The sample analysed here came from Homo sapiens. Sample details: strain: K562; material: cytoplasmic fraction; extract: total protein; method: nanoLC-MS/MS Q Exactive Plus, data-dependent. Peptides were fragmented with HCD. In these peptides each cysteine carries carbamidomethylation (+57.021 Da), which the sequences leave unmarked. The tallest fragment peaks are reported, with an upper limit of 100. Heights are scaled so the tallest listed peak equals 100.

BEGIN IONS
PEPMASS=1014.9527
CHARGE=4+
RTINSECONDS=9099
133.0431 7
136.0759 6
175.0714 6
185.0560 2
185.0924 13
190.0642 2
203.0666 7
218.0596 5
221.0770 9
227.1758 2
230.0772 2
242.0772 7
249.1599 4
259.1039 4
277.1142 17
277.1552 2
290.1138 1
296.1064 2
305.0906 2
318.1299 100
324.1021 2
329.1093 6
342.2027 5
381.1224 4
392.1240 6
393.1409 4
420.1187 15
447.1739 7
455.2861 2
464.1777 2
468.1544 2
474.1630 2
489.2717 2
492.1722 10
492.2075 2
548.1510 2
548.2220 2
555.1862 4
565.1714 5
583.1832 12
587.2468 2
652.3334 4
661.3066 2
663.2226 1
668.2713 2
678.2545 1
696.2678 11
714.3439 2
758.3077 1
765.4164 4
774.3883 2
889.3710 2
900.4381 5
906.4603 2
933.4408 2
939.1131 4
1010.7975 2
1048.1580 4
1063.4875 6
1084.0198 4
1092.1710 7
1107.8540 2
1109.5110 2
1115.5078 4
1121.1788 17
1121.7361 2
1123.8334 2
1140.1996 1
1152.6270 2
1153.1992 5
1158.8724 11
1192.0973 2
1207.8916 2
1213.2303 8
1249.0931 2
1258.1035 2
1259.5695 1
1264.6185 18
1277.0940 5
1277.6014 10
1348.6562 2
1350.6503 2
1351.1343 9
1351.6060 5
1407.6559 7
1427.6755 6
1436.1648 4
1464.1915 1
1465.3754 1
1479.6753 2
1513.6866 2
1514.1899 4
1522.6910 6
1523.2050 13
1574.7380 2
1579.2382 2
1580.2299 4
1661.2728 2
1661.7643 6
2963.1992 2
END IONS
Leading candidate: DSGCYISSGNSDN[Deamidated]GKEDLESENLSDMVHKIIITEPSD - 50%; DSGCYISSGNSDNGKEDLESEN[Deamidated]LSDMVHKIIITEPSD - 30%
Same sequence; the site is what is uncertain.
Source protein: SAM domain-containing protein SAMSN-1 (SAMSN1, Q9NSI8)
Peak assignments for the leading candidate: y2 at 221.0770, y3 at 318.1299, y4 at 447.1739, y5 at 548.2220, y6 at 661.3066, y7 at 774.3883, y10 at 1152.6270, y16^2 at 906.4603, y24^3 at 900.4381, y30^3 at 1092.1710, y31^3 at 1121.1788, y32^3 at 1158.8724, y33^3 at 1213.2303, b2 at 203.0666, b4 at 420.1187, b5 at 583.1832, b6 at 696.2678, y22-NH3^2 at 1249.0931, b2-H2O at 185.0560, b3-H2O at 242.0772, b5-H2O at 565.1714, b6-H2O at 678.2545, a2 at 175.0714, a4 at 392.1240, a5 at 555.1862, a6 at 668.2713, internal-PS at 185.0924, internal-GC-CO at 190.0642, internal-GC at 218.0596, internal-II at 227.1758, internal-YI-CO at 249.1599, internal-SGN at 259.1039, internal-YI at 277.1552, internal-CY-CO at 296.1064, internal-SGC at 305.0906, internal-CY at 324.1021, internal-GCY at 381.1224, internal-SGCY at 468.1544, imm C(cam) at 133.0431, imm Y at 136.0759